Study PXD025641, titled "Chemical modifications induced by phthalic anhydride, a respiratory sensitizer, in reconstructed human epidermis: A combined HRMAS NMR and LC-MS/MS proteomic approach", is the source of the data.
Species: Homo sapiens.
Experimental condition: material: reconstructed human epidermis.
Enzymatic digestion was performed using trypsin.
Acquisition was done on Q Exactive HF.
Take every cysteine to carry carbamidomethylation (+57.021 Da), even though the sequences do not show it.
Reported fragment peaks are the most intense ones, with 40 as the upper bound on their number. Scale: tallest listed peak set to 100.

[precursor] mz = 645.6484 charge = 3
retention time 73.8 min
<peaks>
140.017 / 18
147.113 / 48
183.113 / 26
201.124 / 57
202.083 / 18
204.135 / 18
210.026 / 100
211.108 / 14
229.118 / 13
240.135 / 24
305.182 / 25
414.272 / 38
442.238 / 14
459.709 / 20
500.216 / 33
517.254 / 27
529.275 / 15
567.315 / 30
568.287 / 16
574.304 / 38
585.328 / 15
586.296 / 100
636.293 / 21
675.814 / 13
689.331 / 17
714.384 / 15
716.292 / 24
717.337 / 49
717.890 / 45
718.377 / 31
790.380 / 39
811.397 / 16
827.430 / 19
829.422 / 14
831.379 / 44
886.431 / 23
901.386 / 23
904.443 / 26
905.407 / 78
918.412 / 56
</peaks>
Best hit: EVEKVFN(+0.98)GLSNMGSHTGK - 95%
Modified residues: deamidation on N7
Molecular formula: C82H131N23O29S
Monoisotopic mass: 1933.9204 Da
Precursor error: +1.5 ppm
Bond coverage: 12 of 17
Neutral mass: 1933.923 Da
Fragment assignments:
147.113  y1+
201.124  a2+
202.083  int(SN)
204.135  y2+
211.108  b2-H2O+
229.118  b2+
305.182  y3+
442.238  y4+
459.709  y9++
529.275  y5+
567.315  b5-H2O+
585.328  b5+
586.296  y6+
675.814  y13++
714.384  b6-H2O+
717.337  y7+
831.379  y8+
886.431  b8-H2O+
901.386  y9-NH3+
904.443  b8+
918.412  y9+